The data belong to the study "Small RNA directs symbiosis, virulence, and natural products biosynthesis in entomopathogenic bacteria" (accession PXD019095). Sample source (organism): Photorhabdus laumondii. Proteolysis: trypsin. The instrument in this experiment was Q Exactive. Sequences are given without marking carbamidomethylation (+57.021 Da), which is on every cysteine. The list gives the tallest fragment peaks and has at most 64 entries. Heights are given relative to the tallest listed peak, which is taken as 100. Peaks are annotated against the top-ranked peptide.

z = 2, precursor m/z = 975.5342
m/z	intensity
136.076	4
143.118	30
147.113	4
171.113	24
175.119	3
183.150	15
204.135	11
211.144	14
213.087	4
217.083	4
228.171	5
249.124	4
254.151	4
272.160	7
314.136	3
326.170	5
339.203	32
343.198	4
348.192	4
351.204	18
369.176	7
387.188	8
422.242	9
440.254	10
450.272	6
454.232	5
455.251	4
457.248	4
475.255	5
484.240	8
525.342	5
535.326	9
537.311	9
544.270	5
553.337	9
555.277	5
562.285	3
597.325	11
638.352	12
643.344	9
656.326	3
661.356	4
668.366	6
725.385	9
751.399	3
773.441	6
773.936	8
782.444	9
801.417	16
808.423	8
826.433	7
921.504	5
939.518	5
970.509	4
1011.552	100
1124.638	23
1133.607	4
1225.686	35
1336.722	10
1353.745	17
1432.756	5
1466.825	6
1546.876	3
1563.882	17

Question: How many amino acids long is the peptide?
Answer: Number of residues: 18.

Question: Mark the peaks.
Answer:
147.113,y1
204.135,y2
351.204,y3
450.272,y4
638.352,y6
801.417,y7
1011.552,y9
1124.638,y10
1225.686,y11
1353.745,y12
1466.825,y13
1563.882,y14
782.444,y14++
171.113,b2
272.160,b3
387.188,b4
484.240,b5
597.325,b6
725.385,b7
826.433,b8
939.518,b9
1336.722,y12-NH3
668.366,y12-H2O++
773.441,y14-H2O++
773.936,y14-NH3++
254.151,b3-H2O
369.176,b4-H2O
808.423,b8-H2O
921.504,b9-H2O
143.118,a2
183.150,int(PL-CO)
211.144,int(PL)
213.087,int(DP)
217.083,int(TD)
314.136,int(TDP)
326.170,int(DPL)
339.203,int(PLQ)
343.198,int(LQT)
440.254,int(PLQT)
454.232,int(DPLQ)
475.255,int(PIYT)
553.337,int(PLQTL)
562.285,int(PIYTS)
661.356,int(PIYTSV)
136.076,imm. Y

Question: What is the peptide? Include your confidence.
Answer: GITDPLQTLPIYTSVFGK
Match probability: 0.99

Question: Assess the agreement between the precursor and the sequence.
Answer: The expected m/z is 975.5328, making the error +1.5 ppm.